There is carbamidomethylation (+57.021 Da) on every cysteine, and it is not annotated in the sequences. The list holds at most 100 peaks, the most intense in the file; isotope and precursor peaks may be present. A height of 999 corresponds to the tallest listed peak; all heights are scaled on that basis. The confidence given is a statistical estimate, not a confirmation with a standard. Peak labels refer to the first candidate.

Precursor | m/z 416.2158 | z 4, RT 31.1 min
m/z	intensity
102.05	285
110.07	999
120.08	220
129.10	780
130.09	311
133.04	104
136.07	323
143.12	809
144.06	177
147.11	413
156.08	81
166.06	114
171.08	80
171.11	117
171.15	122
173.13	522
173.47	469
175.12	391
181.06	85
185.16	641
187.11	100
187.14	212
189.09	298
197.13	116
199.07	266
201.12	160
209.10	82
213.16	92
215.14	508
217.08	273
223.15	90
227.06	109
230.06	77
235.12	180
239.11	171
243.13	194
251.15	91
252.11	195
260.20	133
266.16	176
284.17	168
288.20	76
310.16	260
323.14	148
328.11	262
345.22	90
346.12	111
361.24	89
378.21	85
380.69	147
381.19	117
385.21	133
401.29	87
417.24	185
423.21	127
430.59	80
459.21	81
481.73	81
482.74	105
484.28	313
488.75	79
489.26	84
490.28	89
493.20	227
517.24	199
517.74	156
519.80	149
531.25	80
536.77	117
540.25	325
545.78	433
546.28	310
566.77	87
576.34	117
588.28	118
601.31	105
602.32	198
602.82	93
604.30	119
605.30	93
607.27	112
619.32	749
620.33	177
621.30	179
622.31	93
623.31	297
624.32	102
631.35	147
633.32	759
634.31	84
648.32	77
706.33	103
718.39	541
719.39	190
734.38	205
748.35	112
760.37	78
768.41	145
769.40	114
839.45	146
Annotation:
m/z 147.11: y1 +K
m/z 284.17: y2 +H
m/z 385.21: y3 +T
m/z 484.28: y4 +V
m/z 631.35: y5 +F
m/z 768.41: y6 +H
m/z 839.45: y7 +A
m/z 488.75: y8^2 +H
m/z 545.78: y10^2 +GG
m/z 602.32: y11^2 +L
m/z 243.13: b2 +LE
m/z 129.10: y1-H2O
m/z 130.09: y1-NH3
m/z 266.16: y2-H2O
m/z 536.77: y10-H2O^2
m/z 215.14: a2
m/z 252.11: int(GGH)
m/z 323.14: int(GGHA)
m/z 328.11: int(EDT-H2O)
m/z 346.12: int(EDT)
m/z 102.05: imm. E
m/z 110.07: imm. H
m/z 120.08: imm. F
m/z 546.28: y10^2 iso1
m/z 602.82: y11^2 iso1
Candidates, best first: {"LEDTLGGHAHFVTHK": "confident"}
Modifications: none
Monoisotopic mass: 1660.8322 Da
Precursor mass error: +1.2 ppm
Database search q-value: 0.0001

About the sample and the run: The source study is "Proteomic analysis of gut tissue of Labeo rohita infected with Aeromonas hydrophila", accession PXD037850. Species sampled: Labeo rohita. Conditions of this sample: material: intestine tissue; treatment: vehicle (PBS injection); time: 48 hours post infection. The enzyme used for digestion was trypsin. The instrument was Orbitrap Fusion, and the fragmentation method was HCD.